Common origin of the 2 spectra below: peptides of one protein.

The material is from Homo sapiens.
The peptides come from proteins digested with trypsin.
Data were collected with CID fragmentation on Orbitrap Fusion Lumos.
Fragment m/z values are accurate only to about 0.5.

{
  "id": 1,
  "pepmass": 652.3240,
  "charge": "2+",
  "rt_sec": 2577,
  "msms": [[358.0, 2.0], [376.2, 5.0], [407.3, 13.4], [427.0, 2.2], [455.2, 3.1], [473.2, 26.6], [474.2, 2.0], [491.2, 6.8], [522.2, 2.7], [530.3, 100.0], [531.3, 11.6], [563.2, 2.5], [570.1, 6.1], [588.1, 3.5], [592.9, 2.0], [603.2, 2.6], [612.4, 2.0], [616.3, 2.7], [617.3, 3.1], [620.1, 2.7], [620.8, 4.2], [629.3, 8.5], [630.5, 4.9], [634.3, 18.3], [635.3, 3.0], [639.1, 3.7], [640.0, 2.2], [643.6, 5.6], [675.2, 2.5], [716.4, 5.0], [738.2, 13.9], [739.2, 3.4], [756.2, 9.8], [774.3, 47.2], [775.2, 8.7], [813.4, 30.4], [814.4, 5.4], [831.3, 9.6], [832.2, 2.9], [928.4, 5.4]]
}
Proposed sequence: EMDDPSVGPK(tmt) (almost certain)
Assignments: 376.2 -> y1 | 473.2 -> y2 | 530.3 -> y3 | 629.3 -> y4 | 716.4 -> y5 | 813.4 -> y6 | 407.3 -> y6(2+) | 491.2 -> b4 | 588.1 -> b5 | 675.2 -> b6 | 774.3 -> b7 | 831.3 -> b8 | 455.2 -> y2-H2O | 612.4 -> y4-NH3 | 358.0 -> b3-H2O | 570.1 -> b5-H2O | 756.2 -> b7-H2O | 474.2 -> y2 isotope | 531.3 -> y3 isotope | 775.2 -> b7 isotope | 814.4 -> y6 isotope | 832.2 -> b8 isotope

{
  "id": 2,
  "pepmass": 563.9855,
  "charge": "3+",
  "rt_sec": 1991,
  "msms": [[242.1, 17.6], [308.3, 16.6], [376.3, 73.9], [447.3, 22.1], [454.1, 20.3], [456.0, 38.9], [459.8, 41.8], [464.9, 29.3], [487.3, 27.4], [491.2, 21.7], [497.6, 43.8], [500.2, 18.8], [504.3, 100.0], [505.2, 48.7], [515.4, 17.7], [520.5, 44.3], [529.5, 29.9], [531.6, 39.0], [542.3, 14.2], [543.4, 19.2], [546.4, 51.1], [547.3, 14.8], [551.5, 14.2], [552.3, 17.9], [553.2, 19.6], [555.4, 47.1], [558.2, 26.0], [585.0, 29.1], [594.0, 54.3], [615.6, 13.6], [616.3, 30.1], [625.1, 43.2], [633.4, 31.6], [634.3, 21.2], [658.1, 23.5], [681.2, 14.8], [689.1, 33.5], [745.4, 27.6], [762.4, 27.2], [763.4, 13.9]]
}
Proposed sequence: EALQEK(tmt)EEQK(tmt) (almost certain)
Assignments: 376.3 -> y1 | 504.3 -> y2 | 633.4 -> y3 | 762.4 -> y4 | 625.1 -> y6(2+) | 689.1 -> y7(2+) | 459.8 -> y7(3+) | 497.6 -> y8(3+) | 464.9 -> b6(2+) | 529.5 -> b7(2+) | 594.0 -> b8(2+) | 658.1 -> b9(2+) | 487.3 -> y2-NH3 | 553.2 -> b5-H2O | 585.0 -> b8-H2O(2+) | 745.4 -> y8(2+) or y4-NH3 | 558.2 -> precursor-H2O(3+) | 763.4 -> y4 isotope

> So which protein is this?
Splicing factor 3B subunit 2 (SF3B2, Q13435).

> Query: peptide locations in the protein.
EMDDPSVGPK (259-268), EALQEKEEQK (538-547).

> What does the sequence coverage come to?
20 of 895 amino acid residues (2%).